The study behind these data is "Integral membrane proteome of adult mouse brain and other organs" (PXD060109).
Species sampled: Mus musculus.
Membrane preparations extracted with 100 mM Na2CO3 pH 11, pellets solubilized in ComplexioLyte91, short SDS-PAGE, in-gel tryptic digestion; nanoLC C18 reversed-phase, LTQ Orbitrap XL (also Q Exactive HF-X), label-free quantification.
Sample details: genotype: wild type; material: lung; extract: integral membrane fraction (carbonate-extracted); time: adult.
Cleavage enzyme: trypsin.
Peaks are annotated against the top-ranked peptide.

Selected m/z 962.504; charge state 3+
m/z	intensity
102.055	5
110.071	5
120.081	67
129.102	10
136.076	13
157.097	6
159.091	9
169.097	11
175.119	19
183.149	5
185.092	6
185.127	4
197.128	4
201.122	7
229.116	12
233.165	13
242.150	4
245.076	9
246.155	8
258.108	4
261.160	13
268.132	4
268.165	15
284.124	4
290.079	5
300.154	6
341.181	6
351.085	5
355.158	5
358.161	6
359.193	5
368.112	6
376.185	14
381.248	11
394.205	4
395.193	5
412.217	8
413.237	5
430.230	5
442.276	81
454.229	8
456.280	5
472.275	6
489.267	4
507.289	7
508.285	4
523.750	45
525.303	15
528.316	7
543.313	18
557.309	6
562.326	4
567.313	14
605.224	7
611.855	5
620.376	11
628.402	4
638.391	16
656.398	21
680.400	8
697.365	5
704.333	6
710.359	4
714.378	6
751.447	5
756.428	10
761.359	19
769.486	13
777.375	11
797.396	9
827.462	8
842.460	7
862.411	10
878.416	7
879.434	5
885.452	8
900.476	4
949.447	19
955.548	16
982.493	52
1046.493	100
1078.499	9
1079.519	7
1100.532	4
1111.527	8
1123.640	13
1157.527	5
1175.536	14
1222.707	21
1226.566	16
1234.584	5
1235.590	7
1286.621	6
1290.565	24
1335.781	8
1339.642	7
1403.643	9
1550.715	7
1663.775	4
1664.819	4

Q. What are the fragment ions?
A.
| m/z | ion |
|---|---|
| 102.055 | Imm-E |
| 120.081 | Imm-F |
| 157.097 | internal-PS-CO |
| 169.097 | internal-PA |
| 175.119 | y1 |
| 185.092 | internal-PS |
| 185.127 | internal-IA |
| 197.128 | internal-PV |
| 201.122 | b2 |
| 233.165 | internal-IF-CO |
| 242.150 | internal-GIA |
| 245.076 | internal-DE |
| 246.155 | y2 |
| 261.160 | internal-IF |
| 268.165 | internal-PAV |
| 284.124 | internal-GEP |
| 300.154 | internal-IGE |
| 341.181 | b4-H2O |
| 355.158 | internal-GEPA |
| 358.161 | internal-LDE |
| 359.193 | b4 |
| 376.185 | internal-FLD |
| 381.248 | internal-PAVI |
| 413.237 | internal-LIGE |
| 442.276 | y4 |
| 472.275 | b5 |
| 489.267 | internal-IFLD |
| 523.750 | y10++ |
| 525.303 | b6-H2O |
| 528.316 | internal-PAVIF |
| 543.313 | b6 |
| 557.309 | y5 |
| 605.224 | internal-PSTGM[Oxidation]D |
| 628.402 | a7 |
| 638.391 | b7-H2O |
| 656.398 | b7 |
| 697.365 | y7-CH4SO |
| 704.333 | y6 |
| 761.359 | y7 |
| 769.486 | b8 |
| 862.411 | y8 |
| 949.447 | y9 |
| 955.548 | b10 |
| 982.493 | y10-CH4SO |
| 1046.493 | y10 |
| 1123.640 | b12 |
| 1157.527 | y11-H2O |
| 1175.536 | y11 |
| 1222.707 | b13 |
| 1226.566 | y12-CH4SO |
| 1290.565 | y12 |
| 1335.781 | b14 |
| 1339.642 | y13-CH4SO |
| 1403.643 | y13 |
| 1550.715 | y14 |
| 1663.775 | y15 |

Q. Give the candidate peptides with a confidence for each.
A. LSTGIALIGEPAVIFLDEPSTGM[Oxidation]DPVAR 0.99

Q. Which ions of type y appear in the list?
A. y1, y2, y4, y5, y6, y7, y8, y9, y10, y11, y12, y13, y14 and y15.

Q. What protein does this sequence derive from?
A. Phospholipid-transporting ATPase ABCA3 (Abca3, Q8R420), residues 1523 to 1550.

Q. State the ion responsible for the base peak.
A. At m/z 1046.493 the ion is y10, which denotes the last 10 residues (PSTGMDPVAR), charge 1+.

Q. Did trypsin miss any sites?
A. No, none.